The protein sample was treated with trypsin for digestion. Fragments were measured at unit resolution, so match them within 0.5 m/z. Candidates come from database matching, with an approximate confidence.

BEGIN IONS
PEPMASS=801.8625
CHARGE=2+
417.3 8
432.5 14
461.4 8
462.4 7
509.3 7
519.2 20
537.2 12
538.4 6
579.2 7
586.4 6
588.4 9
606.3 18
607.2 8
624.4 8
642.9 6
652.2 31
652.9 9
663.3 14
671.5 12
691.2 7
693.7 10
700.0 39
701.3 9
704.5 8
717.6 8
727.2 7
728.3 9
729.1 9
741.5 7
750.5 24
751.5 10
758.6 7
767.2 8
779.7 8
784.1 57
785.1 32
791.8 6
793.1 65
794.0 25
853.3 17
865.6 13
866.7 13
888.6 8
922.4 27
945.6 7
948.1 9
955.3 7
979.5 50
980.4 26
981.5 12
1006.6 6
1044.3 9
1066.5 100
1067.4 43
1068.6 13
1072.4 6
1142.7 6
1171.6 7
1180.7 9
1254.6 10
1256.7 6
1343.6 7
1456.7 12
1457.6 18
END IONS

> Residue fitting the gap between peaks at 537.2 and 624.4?
The two peaks differ by 87.2; this matches serine (S), residue mass 87.0.

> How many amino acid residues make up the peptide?
Length: 17 residues.

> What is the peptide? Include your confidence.
FGGSGMSGGDGNFTAIK
Chance of being right: 0.99

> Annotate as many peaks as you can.
| m/z | ion |
|---|---|
| 432.5 | y4 |
| 509.3 | a6 |
| 519.2 | b6-H2O |
| 537.2 | b6 |
| 579.2 | y5 |
| 606.3 | b7-H2O |
| 607.2 | b7-H2O 13C |
| 624.4 | b7 |
| 663.3 | b8-H2O |
| 671.5 | y14(2+) |
| 693.7 | y6 |
| 700.0 | y15(2+) |
| 728.3 | y16(2+) |
| 750.5 | y7 |
| 751.5 | y7 13C |
| 793.1 | prec-H2O(2+) |
| 853.3 | b10 |
| 865.6 | y8 |
| 922.4 | y9 |
| 979.5 | y10 |
| 980.4 | y10 13C |
| 1006.6 | b12-H2O |
| 1066.5 | y11 |
| 1067.4 | y11 13C |
| 1171.6 | b13 |
| 1254.6 | y13 |
| 1343.6 | b15 |
| 1456.7 | b16 |

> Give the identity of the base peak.
The ion y11 accounts for m/z 1066.5: the last 11 residues (SGGDGNFTAIK), charge 1+.

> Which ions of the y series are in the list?
y4, y5, y6, y7, y8, y9, y10, y11, y13, y14, y15 and y16.